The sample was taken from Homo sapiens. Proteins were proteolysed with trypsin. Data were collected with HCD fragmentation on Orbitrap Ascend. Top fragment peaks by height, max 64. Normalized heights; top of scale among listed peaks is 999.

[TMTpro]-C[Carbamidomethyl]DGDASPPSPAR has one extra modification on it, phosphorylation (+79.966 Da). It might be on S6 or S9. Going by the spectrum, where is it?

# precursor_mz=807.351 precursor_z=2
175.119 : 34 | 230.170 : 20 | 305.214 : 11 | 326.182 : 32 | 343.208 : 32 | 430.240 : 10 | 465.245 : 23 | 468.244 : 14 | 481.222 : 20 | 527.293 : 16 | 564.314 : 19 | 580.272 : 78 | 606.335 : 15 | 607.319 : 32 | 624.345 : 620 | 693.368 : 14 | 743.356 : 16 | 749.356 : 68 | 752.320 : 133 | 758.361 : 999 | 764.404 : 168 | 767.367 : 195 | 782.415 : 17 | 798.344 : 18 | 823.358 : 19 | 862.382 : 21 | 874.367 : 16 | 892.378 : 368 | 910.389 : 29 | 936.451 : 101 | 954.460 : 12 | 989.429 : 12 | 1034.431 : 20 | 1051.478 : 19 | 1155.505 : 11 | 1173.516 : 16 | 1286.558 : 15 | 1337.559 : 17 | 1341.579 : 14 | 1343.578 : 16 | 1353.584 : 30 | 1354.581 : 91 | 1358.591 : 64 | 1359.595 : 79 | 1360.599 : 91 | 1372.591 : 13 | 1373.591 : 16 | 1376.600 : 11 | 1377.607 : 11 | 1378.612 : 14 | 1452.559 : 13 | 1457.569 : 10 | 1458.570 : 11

The site of modification is S6; the peptide is [TMTpro]-C[Carbamidomethyl]DGDAS[Phospho]PPSPAR. Looking at y4+ at 430.240, y5+ at 527.293 and y6+ at 624.345, the match is with S6, not with S9.

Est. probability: 99%
Peaks accounted for: 758.361 -> precursor-H3PO4++, 624.345 -> y6+, 892.378 -> b6-H3PO4+, 764.404 -> y8-H3PO4+, 752.320 -> b4+, 936.451 -> y10-H3PO4+, 580.272 -> b2+, 175.119 -> y1+, 343.208 -> y3+, 607.319 -> y6-NH3+, 326.182 -> y3-NH3+, 465.245 -> b1+, 862.382 -> y8+, 1034.431 -> y10+, 1051.478 -> y11-H3PO4+, 823.358 -> b5+, 798.344 -> precursor-H2O++, 1173.516 -> b9-H3PO4+, 527.293 -> y5+, 606.335 -> y6-H2O+, 693.368 -> y7-H3PO4+, 989.429 -> b7-H3PO4+, 305.214 -> cleaved tag, 430.240 -> y4+